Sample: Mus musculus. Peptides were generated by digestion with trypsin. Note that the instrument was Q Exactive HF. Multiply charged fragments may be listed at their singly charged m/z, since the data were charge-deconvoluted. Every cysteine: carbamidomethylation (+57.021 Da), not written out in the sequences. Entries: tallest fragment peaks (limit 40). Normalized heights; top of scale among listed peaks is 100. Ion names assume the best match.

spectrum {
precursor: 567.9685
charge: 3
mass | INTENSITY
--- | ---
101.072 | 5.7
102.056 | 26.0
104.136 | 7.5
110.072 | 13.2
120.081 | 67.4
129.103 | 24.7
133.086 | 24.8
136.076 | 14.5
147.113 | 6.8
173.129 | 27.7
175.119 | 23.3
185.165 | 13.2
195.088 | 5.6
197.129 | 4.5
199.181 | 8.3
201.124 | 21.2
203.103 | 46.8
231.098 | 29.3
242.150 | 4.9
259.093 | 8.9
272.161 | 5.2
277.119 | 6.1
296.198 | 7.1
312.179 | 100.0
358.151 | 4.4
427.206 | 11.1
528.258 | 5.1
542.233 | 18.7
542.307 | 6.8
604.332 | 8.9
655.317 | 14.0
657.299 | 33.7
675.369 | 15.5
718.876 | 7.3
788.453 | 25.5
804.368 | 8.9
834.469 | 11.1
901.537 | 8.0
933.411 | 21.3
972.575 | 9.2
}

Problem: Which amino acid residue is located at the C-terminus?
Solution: Lysine (K).

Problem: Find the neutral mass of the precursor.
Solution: Result 1700.884 Da; calc: (m/z − 1.00728) × 3.

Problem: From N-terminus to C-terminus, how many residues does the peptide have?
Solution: The peptide is 15 residues long.

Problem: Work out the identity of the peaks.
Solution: 147.11 = y1 | 203.10 = y3 2+ | 604.33 = y5 | 675.37 = y6 | 788.45 = y7 | 901.54 = y8 | 972.58 = y9 | 231.10 = b2 | 129.10 = y1-H2O | 542.31 = y10-NH3 2+ | 101.07 = imm(Q) | 102.06 = imm(E)

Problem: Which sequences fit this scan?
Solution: TEEELQAILAAKEEK, 99%

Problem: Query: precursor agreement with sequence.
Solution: Calculated m/z: 567.9684; error: +0.2 ppm.

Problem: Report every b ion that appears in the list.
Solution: b2.

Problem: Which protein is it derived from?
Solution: Suppressor of SWI4 1 homolog (Ppan, Q91YU8), residues 304 to 318.

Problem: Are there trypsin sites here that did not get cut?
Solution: Yes; the enzyme missed 1, after K12.